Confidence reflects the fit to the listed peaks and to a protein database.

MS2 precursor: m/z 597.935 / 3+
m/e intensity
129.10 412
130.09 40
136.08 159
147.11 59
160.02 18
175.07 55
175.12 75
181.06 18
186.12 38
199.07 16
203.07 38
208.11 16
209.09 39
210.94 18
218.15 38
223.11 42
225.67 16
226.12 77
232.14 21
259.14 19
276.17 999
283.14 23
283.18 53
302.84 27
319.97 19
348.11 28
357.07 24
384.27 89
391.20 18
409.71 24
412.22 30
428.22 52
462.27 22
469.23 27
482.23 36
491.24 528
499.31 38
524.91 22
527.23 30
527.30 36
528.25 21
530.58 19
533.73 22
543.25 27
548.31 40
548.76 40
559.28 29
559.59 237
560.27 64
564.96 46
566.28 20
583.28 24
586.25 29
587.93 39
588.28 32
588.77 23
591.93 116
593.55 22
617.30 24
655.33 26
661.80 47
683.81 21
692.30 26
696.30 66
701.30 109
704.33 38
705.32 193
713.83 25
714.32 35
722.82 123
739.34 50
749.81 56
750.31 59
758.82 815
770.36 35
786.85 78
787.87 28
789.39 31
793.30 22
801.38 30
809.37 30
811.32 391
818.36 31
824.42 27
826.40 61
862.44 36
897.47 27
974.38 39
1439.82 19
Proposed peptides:
- DSYSSRDYPSSRDTR [0.99]
Chemical formula: C72H110N24O30
Source protein: RNA binding motif protein, X-linked-like-1 (Rbmxl1, Q91VM5)
Residues: 215-229
Taxon: Mus musculus
Precursor neutral mass: 1790.783 Da
Identified fragments: 175.12 is y1 | 276.17 is y2 | 409.71 is y7(2+) | 491.24 is y8(2+) | 713.83 is y12(2+) | 530.58 is y13(3+) | 559.59 is y14(3+) | 203.07 is b2 | 696.30 is b6 | 811.32 is b7 | 974.38 is b8 | 701.30 is b12(2+) | 758.82 is b13(2+) | 259.14 is y2-NH3 | 617.30 is y5-NH3 | 704.33 is y6-NH3 | 801.38 is y7-NH3 | 482.23 is y8-H2O(2+) | 661.80 is y11-NH3(2+) | 705.32 is y12-NH3(2+) | 786.85 is y13-NH3(2+) | 348.11 is b3-H2O | 793.30 is b7-H2O | 692.30 is b12-H2O(2+) | 749.81 is b13-H2O(2+) | 175.07 is a2 | 591.93 is prec-H2O(3+) | 428.22 is internal PSSR | 543.25 is internal PSSRD | 136.08 is Y immonium | 750.31 is b13-H2O(2+)+i

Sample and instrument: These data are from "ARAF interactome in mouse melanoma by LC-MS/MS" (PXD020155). This sample is of Mus musculus origin. Experimental condition: strain: NRAS-mutated mouse melanoma cells; material: cultured melanoma cells; medium: HAM F-12 with 10% fetal bovine serum; extract: anti-ARAF immunoprecipitation, on-bead tryptic digest. Protein digestion was performed with trypsin. Acquisition details: instrument Q Exactive HF-X, fragmentation HCD.